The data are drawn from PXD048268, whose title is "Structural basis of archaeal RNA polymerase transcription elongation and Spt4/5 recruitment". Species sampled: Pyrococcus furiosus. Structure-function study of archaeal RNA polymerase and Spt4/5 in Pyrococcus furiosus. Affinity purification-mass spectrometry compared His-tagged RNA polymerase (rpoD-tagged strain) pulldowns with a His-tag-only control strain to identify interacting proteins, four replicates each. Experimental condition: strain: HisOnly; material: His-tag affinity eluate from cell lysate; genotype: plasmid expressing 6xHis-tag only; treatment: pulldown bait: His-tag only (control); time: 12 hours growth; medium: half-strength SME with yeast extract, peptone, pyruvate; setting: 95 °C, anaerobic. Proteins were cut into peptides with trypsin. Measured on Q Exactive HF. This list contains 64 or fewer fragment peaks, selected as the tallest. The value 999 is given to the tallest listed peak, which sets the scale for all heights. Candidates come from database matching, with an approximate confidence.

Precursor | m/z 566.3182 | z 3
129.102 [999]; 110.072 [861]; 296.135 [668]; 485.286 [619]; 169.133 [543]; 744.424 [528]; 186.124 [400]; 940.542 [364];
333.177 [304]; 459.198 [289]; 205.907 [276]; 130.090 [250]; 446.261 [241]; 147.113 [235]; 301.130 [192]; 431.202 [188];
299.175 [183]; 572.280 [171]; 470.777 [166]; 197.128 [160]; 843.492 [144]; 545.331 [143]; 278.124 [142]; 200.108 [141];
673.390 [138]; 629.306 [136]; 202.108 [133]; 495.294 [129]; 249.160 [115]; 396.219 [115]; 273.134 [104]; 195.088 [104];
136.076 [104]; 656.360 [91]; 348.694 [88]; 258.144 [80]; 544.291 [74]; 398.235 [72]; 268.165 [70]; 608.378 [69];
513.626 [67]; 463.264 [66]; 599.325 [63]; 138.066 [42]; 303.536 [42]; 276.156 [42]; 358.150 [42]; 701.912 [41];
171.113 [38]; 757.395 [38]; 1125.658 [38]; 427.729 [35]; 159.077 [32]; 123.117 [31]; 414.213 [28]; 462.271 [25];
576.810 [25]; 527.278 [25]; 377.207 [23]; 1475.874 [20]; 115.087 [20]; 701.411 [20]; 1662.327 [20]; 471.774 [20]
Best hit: TGHYLGKPVAQVIGEK (very strong, 99%)
Elemental formula: C77H125N21O22; Precursor mass error: +1.2 ppm; Backbone bonds with an ion: 14 of 15; Protein match: DUF655 domain-containing protein (PFDSM3638_09365, A0A5C0XXH2); Protein's organism: Pyrococcus furiosus; Observed mass: 1695.933 Da
Fragment assignments: 129.102 is y(1)-H2O; 110.072 is imm H; 296.135 is b(3); 169.133 is internal-PV-CO; 744.424 is y(7); 186.124 is internal-GK; 940.542 is y(9); 333.177 is y(3); 459.198 is b(4); 446.261 is y(4); 147.113 is y(1); 301.130 is internal-HY; 431.202 is a(4); 572.280 is b(5); 470.777 is y(9)(2+); 197.128 is internal-PV; 843.492 is y(8); 545.331 is y(5); 278.124 is b(3)-H2O; 673.390 is y(6); 629.306 is b(6); 495.294 is internal-PVAQV; 273.134 is internal-HY-CO; 195.088 is internal-GH; 136.076 is imm Y; 656.360 is y(6)-NH3; 258.144 is y(2)-H2O; 544.291 is a(5); 268.165 is internal-PVA; 608.378 is internal-PVAQVI; 513.626 is y(14)(3+); 276.156 is y(2); 358.150 is internal-GHY; 171.113 is internal-LG; 757.395 is b(7); 1125.658 is y(11); 427.729 is b(8)(2+); 159.077 is b(2); 414.213 is internal-HYL; 462.271 is internal-YLGK; 576.810 is b(11)(2+); 701.411 is y(13)(2+)